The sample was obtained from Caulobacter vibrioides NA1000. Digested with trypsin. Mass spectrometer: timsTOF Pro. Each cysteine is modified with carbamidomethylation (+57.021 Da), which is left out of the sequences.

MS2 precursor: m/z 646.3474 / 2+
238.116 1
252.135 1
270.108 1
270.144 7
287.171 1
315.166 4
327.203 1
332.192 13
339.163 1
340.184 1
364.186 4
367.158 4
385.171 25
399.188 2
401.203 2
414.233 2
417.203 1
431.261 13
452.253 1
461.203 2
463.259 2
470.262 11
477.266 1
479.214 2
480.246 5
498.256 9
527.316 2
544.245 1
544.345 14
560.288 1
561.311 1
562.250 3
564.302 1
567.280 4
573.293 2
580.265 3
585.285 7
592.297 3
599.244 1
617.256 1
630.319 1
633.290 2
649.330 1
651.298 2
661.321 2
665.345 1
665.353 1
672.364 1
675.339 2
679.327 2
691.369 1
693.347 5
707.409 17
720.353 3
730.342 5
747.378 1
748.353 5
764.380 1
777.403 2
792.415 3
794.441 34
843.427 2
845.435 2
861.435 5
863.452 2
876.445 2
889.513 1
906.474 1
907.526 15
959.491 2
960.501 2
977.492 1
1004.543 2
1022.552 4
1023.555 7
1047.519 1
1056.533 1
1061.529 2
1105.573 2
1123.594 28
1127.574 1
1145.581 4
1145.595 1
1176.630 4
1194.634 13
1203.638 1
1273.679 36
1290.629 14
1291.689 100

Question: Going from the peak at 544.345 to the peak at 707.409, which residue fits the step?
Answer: Measured gap 163.064 versus residue mass 163.063: a match to tyrosine (Y).

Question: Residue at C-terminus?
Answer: Lysine, K.

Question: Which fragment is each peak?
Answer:
- 332.192: y_3 +NAK
- 431.261: y_4 +V
- 544.345: y_5 +L
- 707.409: y_6 +Y
- 794.441: y_7 +S
- 907.526: y_8 +L
- 1022.552: y_9 +D
- 1123.594: y_10 +T
- 1194.634: y_11 +A
- 270.144: b_3 +PAT
- 385.171: b_4 +D
- 498.256: b_5 +L
- 585.285: b_6 +S
- 748.353: b_7 +Y
- 861.435: b_8 +L
- 960.501: b_9 +V
- 1145.581: b_11 +NA
- 315.166: y_3-NH3
- 414.233: y_4-NH3
- 527.316: y_5-NH3
- 889.513: y_8-H2O
- 1004.543: y_9-H2O
- 1176.630: y_11-H2O
- 252.135: b_3-H2O
- 367.158: b_4-H2O
- 480.246: b_5-H2O
- 567.280: b_6-H2O
- 730.342: b_7-H2O
- 843.427: b_8-H2O
- 1056.533: b_10-H2O
- 1127.574: b_11-H2O
- 470.262: a_5
- 720.353: a_7
- 1291.689: p
- 327.203: LVN internal
- 364.186: LSY internal
- 401.203: ATDL internal
- 477.266: LSYL internal
- 479.214: DLSY internal

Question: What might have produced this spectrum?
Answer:
1) PATDLSYLVNAK	0.99

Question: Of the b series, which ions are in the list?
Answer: b3, b4, b5, b6, b7, b8, b9 and b11.